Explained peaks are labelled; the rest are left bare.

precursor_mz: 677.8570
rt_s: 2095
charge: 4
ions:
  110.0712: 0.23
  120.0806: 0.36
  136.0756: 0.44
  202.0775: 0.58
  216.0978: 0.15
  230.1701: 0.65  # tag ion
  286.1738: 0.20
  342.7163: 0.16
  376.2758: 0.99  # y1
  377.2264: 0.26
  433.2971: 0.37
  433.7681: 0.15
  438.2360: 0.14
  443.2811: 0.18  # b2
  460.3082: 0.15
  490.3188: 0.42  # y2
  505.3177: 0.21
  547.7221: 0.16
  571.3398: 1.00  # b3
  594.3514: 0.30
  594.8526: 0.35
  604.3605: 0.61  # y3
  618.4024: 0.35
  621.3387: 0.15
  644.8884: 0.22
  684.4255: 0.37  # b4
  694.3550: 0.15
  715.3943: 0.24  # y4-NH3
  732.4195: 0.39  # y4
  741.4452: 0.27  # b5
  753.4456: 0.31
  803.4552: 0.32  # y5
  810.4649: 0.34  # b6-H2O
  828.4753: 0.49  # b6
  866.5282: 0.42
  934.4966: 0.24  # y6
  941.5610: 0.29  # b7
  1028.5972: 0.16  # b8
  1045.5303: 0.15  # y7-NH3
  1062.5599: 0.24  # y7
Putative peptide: (+229.16)-VNQIGSLSETM(+15.99)AAVQMAQNNK(+229.16)
How sure: 99%
Molecular formula: C107[13C]8H196N30[15N]2O38S2
Calculated mass: 2707.4039 Da
Error: -1.8 ppm
Backbone bonds with an ion: 14 of 20
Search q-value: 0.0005
Observed mass: 2707.399 Da
Residues whose order the peaks leave open: V1-N2, E9-V14

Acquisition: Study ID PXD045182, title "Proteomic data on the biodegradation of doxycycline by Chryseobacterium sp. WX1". The sample analysed here came from Chryseobacterium sp. P567. Conditions of this sample: strain: WX1; material: cells; time: 24 h; medium: doxycycline degradation medium. The proteins had been digested by trypsin. The instrument was Orbitrap Exploris 480, and the fragmentation method was HCD.